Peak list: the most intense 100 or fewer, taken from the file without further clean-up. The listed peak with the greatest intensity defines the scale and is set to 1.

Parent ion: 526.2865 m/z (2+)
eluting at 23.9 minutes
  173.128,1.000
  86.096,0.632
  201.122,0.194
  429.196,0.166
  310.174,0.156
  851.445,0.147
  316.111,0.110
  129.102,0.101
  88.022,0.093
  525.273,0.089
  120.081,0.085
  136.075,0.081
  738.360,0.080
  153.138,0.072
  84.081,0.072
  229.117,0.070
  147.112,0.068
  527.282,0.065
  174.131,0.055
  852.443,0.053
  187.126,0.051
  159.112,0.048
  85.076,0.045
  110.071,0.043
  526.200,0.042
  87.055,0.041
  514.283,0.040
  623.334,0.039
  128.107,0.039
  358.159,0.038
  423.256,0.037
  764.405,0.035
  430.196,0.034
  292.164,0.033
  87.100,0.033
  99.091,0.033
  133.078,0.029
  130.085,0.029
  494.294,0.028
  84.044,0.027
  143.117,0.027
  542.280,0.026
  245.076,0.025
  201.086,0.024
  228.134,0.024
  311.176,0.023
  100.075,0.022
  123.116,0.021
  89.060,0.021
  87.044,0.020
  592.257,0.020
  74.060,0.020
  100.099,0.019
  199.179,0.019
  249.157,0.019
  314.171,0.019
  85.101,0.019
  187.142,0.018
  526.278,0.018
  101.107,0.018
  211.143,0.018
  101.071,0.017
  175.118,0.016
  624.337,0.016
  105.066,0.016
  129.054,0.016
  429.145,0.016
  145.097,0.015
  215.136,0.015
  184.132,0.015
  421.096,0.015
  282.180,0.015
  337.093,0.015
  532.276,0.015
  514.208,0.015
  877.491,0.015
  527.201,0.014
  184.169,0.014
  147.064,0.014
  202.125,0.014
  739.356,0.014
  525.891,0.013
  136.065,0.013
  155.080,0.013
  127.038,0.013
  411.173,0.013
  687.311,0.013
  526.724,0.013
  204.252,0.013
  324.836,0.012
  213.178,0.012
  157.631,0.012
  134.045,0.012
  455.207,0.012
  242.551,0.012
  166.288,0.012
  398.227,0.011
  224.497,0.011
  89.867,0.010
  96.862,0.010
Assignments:
  84.044 immonium E-H2O
  84.081 immonium K-NH3
  86.096 immonium L/I
  87.100 immonium L/I isotope
  101.107 immonium K
  129.102 y1-H2O
  130.085 y1-NH3
  136.075 immonium Y
  147.112 y1
  173.128 a2
  174.131 a2 isotope
  201.086 internal-EA
  201.122 b2
  202.125 b2 isotope
  229.117 internal-LD
  245.076 internal-DE
  292.164 y2-H2O
  310.174 y2
  311.176 y2 isotope
  314.171 internal-EAI
  316.111 internal-DEA
  358.159 internal-LDE
  423.256 y3
  429.196 internal-LDEA
  430.196 internal-LDEA isotope
  494.294 y4
  623.334 y5
  624.337 y5 isotope
  738.360 y6
  851.445 y7
  852.443 y7 isotope
Call: SILDEAIYK
Certainty: 99%
Monoisotopic mass: 1050.5597 Da; Intensity explained: 67%; Backbone bonds with an ion: 7 of 8; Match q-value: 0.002; Protein: Dynein regulatory complex protein 10 (IQCD, Q96DY2); Location: 54-62; Protein's organism: Homo sapiens; Stretches of unproven order: S1-I2

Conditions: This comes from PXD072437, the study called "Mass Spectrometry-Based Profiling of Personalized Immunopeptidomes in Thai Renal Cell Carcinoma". Species of origin: Homo sapiens. Sample details: material: kidney tumour tissue; clinical group: renal cell carcinoma; extract: HLA class I immunopeptides (W6/32 immunoprecipitation); fraction: 4. Proteolytic digestion was not part of the sample preparation. Measurements were performed with Q Exactive HF as the instrument.